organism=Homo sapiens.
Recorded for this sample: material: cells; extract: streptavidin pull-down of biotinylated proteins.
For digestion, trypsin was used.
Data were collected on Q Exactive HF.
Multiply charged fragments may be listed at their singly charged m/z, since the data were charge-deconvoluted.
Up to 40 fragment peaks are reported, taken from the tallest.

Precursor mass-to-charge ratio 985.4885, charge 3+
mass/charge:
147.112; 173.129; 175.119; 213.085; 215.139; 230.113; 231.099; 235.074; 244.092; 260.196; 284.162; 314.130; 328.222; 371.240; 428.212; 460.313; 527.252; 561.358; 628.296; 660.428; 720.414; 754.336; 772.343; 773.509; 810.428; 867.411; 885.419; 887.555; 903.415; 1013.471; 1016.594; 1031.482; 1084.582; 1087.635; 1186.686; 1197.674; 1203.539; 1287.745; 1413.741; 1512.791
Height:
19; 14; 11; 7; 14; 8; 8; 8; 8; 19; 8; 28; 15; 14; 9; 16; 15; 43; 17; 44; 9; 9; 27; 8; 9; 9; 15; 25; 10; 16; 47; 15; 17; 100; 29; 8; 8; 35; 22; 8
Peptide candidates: {"LGTSDATGSLQGDSM(+15.99)TETVAENIVTSILK": "strong"}
Calculated mass: 2953.4438 Da
Error: -0.0 ppm
Bonds covered: 13 of 28
Protein: Synemin (SYNM, O15061)
Location: 620-648
Taxon: Homo sapiens
Order not fixed by the main ion series: L1-Q11, G12-D13, S14-E17, S26-I27
Labelled peaks: {"y1": 147.112, "ATG internal": 230.113, "SM(+15.99) internal": 235.074, "EN internal": 244.092, "y2": 260.196, "AENI internal": 428.212, "y4": 460.313, "b6-H2O": 527.252, "y5": 561.358, "b7-H2O": 628.296, "y6": 660.428, "b9-H2O": 772.343, "y7": 773.509, "b10-H2O": 885.419, "y8": 887.555, "b11-H2O": 1013.471, "y9": 1016.594, "b11": 1031.482, "y10": 1087.635, "y11": 1186.686, "b13": 1203.539, "y12": 1287.745}